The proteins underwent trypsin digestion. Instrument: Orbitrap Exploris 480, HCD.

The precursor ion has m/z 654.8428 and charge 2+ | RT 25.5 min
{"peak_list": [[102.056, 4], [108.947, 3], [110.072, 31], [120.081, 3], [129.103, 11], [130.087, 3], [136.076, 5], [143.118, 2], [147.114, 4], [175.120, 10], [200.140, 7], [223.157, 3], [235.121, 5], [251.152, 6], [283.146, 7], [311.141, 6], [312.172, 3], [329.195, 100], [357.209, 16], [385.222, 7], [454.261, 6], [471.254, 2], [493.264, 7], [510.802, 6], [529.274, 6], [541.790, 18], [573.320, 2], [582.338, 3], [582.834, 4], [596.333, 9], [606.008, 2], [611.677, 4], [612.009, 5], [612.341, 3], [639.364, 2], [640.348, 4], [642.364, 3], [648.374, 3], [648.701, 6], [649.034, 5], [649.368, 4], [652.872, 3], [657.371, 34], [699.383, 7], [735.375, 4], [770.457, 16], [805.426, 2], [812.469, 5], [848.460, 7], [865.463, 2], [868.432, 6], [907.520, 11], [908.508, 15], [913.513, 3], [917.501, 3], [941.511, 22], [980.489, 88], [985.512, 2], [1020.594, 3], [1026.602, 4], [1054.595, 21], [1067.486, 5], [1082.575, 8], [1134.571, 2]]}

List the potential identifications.
YFIGDIRDPGR, firm, 98%

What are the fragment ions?
m/z 329.20: y3
m/z 980.49: b8
m/z 357.21: y6 2+
m/z 175.12: y1
m/z 283.15: a2
m/z 385.22: internal-DIR
m/z 311.14: b2
m/z 868.43: y8-NH3
m/z 136.08: imm Y
m/z 312.17: y3-NH3
m/z 120.08: imm F
m/z 1134.57: b10
m/z 865.46: b7
Probable co-eluting peptide: ASLRDGVLELHLPRQEK/3 at m/z 654.37, with y1 147.11, y5 657.37, b7 699.38, y6 770.46, b8 812.47, y7 907.52, b9 941.51, y8 1020.59, b10 1054.60